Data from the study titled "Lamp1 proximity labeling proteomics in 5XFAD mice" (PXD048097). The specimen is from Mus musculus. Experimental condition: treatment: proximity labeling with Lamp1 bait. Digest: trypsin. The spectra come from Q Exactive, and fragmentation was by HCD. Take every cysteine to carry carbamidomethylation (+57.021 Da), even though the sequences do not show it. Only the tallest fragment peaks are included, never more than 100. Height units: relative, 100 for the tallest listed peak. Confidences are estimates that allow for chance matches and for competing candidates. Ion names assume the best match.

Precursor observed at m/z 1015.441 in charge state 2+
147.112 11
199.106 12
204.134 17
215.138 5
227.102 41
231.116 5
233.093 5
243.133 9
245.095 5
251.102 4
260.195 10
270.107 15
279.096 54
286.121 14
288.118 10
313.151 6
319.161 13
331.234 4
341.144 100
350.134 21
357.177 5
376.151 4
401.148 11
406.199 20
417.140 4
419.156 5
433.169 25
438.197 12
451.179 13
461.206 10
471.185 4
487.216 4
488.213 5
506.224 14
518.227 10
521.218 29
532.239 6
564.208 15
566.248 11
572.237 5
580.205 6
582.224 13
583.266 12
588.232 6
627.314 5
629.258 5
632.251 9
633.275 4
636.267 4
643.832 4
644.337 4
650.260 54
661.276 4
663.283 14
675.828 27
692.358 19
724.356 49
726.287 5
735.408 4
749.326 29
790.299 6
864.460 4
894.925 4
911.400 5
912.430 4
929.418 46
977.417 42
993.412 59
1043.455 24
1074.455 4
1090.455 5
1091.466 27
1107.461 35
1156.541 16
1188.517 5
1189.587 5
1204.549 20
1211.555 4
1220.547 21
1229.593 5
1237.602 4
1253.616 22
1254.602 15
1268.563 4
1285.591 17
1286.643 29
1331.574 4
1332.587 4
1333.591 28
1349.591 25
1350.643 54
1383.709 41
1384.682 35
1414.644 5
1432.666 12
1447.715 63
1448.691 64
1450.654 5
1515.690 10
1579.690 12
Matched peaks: y1 147.112 | y2 204.134 | y3 319.161 | y4 406.199 | y5 521.218 | y6 650.260 | y7 749.326 | y9 993.412 | y10 1107.461 | y11 1220.547 | y12 1349.591 | y14 1579.690 | b2 279.096 | b3 350.134 | b4 451.179 | b5 582.224 | y6-H2O 632.251 | y9-CH4SO 929.418 | y9-H2O++ 488.213 | y10-CH4SO 1043.455 | y11-CH4SO 1156.541 | y12-CH4SO 1285.591 | y12-H2O 1331.574 | y14-CH4SO 1515.690 | b4-H2O 433.169 | b5-H2O 564.208 | b6-H2O 663.283 | a2 251.102 | DAT-H2O internal 270.107 | DAT internal 288.118 | EIN internal 357.177 | M[Oxidation]VE internal 376.151 | DATM internal 419.156 | TMVE internal 461.206 | PM[Oxidation]VED internal 588.232 | y12-H2O iso1 1332.587
Candidate sequences: {"YDATMVEINPM[Oxidation]VEDSDGK": "favoured, 75%", "YDATM[Oxidation]VEINPMVEDSDGK": "outside chance, 20%"}
The peaks do not settle the modification site.
Measured neutral mass: 2028.867 Da